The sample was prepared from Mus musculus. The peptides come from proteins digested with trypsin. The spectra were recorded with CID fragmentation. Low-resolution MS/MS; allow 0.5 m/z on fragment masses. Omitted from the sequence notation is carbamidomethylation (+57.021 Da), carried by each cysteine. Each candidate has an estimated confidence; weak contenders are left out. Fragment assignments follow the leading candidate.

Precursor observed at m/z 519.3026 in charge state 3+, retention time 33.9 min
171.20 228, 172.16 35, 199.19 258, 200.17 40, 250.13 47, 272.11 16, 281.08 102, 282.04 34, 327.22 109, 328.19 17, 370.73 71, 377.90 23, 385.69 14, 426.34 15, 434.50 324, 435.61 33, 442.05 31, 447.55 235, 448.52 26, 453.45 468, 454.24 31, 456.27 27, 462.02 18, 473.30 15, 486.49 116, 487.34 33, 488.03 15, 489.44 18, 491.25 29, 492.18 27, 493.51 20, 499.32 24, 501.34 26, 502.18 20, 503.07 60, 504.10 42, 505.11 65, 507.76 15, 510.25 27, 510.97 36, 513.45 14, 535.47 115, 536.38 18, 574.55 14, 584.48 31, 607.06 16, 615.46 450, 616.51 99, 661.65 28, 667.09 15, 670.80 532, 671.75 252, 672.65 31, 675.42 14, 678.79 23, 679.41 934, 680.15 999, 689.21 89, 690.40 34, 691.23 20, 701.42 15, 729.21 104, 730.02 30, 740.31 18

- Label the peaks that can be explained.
  250.13 y2, 584.48 y5, 377.90 y7(2+), 434.50 y8(2+), 535.47 y10(2+), 615.46 y11(2+), 679.41 y12(2+), 453.45 y12(3+), 729.21 y13(2+), 199.19 b2, 327.22 b3, 689.21 b6, 171.20 a2, 486.49 y13(3+) or b9(2+), 690.40 b6+i

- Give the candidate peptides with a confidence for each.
  VVQCSDLGLK[Label:13C(6)]TVPK[Label:13C(6)], firm

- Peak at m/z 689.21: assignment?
  m/z 689.21 is labelled b6, which refers to the first 6 residues (VVQCSD), charge 1+.